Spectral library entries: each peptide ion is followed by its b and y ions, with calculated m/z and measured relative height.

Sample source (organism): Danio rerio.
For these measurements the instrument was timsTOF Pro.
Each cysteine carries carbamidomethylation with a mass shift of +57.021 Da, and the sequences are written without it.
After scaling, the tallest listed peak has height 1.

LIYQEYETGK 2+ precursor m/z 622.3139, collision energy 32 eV
305.182;0.55 = y3
390.239;0.54 = b3
434.225;0.20 = y4
518.297;0.35 = b4
597.288;0.13 = y5
726.330;0.51 = y6
810.403;0.25 = b6
854.389;0.48 = y7
939.446;0.63 = b7
1017.452;1.00 = y8
1130.536;0.13 = y9

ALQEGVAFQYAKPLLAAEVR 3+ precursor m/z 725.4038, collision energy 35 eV
273.156;0.04 = y5^2+
274.187;0.06 = y2
313.187;0.17 = b3
329.698;0.05 = y6^2+
403.230;0.06 = y3
434.766;0.13 = y8^2+
442.230;0.05 = b4
474.267;0.12 = y4
498.814;0.10 = y9^2+
499.251;0.11 = b5
534.332;0.05 = y10^2+
545.304;0.20 = y5
598.320;0.08 = b6
615.864;0.11 = y11^2+
658.388;0.14 = y6
669.357;0.04 = b7
679.893;0.16 = y12^2+
702.370;0.03 = b13^2+
753.427;0.33 = y13^2+
758.912;0.05 = b14^2+
771.472;0.14 = y7
788.946;0.55 = y14^2+
815.454;0.03 = b15^2+
816.425;0.05 = b8
838.480;0.17 = y15^2+
850.972;0.01 = b16^2+
866.991;0.69 = y16^2+
868.525;1.00 = y8
886.491;0.03 = b17^2+
931.512;0.64 = y17^2+
944.484;0.02 = b9
995.541;0.25 = y18^2+
996.620;0.13 = y9
1000.546;0.01 = b19^2+
1052.083;0.01 = y19^2+
1067.657;0.15 = y10
1107.547;0.01 = b10
1178.584;0.01 = b11
1230.720;0.07 = y11
1358.779;0.05 = y12
1505.848;0.01 = y13

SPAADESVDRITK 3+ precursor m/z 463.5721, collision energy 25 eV
248.160;0.11 = y2
256.129;0.16 = b3
259.176;0.07 = y4^2+
316.690;0.13 = y5^2+
327.166;0.05 = b4
361.245;0.09 = y3
366.224;0.04 = y6^2+
409.740;0.32 = y7^2+
442.193;0.23 = b5
474.261;0.20 = y8^2+
514.736;0.10 = b10^2+
517.346;0.30 = y4
531.775;0.54 = y9^2+
567.293;0.66 = y10^2+
571.236;0.16 = b6
571.278;0.04 = b11^2+
602.812;1.00 = y11^2+
621.802;0.02 = b12^2+
632.373;0.61 = y5
651.338;0.40 = y12^2+
658.268;0.04 = b7
731.441;0.31 = y6
818.473;0.58 = y7
872.363;0.02 = b9
947.516;0.26 = y8
1028.464;0.04 = b10
1062.543;0.17 = y9
1133.580;0.04 = y10
1204.617;0.07 = y11

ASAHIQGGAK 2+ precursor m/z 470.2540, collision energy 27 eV
332.193;0.32 = y4
367.172;0.23 = b4
460.251;0.33 = y5
480.257;0.22 = b5
573.336;1.00 = y6
608.315;0.21 = b6
665.337;0.10 = b7
710.394;0.22 = y7
722.358;0.24 = b8
781.432;0.16 = y8
793.395;0.07 = b9
868.464;0.11 = y9

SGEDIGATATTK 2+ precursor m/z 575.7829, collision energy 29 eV
248.160;0.70 = y2
274.103;0.90 = b3
349.208;0.76 = y3
389.130;0.77 = b4
420.245;1.00 = y4
502.214;0.16 = b5
521.293;0.66 = y5
559.236;0.56 = b6
592.330;0.80 = y6
630.273;0.56 = b7
649.352;0.66 = y7
731.321;0.44 = b8
762.436;0.99 = y8
802.358;0.56 = b9
877.463;0.66 = y9
1006.505;0.13 = y10
1063.527;0.13 = y11

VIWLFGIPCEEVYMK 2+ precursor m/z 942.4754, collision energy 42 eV
278.153;0.36 = y2
399.239;1.00 = b3
512.323;0.76 = b4
540.285;0.11 = y4
659.392;0.15 = b5
669.328;0.30 = y5
716.413;0.15 = b6
798.370;0.13 = y6
829.497;0.49 = b7
958.401;0.16 = y7
1055.454;0.24 = y8
1215.623;0.10 = b10
1225.559;0.30 = y10
1372.628;0.10 = y11

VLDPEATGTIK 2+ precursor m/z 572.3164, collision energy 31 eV
213.160;0.15 = b2
260.197;0.10 = y2
328.187;0.30 = b3
418.266;0.14 = y4
519.314;0.23 = y5
590.351;0.54 = y6
625.319;0.06 = b6
719.393;0.28 = y7
783.388;0.03 = b8
816.446;1.00 = y8
931.473;0.50 = y9
1044.557;0.08 = y10

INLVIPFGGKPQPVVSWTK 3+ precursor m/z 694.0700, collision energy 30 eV
341.218;0.79 = b3
434.240;0.32 = y3
440.287;1.00 = b4
521.272;0.31 = y4
521.290;0.34 = y9^2+
553.371;0.66 = b5
585.338;0.50 = y10^2+
620.340;0.79 = y5
715.893;0.58 = y13^2+
764.420;0.65 = y14^2+
816.461;0.34 = y7
820.962;0.87 = y15^2+
854.513;0.18 = b8
870.496;0.68 = y16^2+
927.038;0.84 = y17^2+
984.059;0.39 = y18^2+
1041.573;0.95 = y9
1283.711;0.44 = y12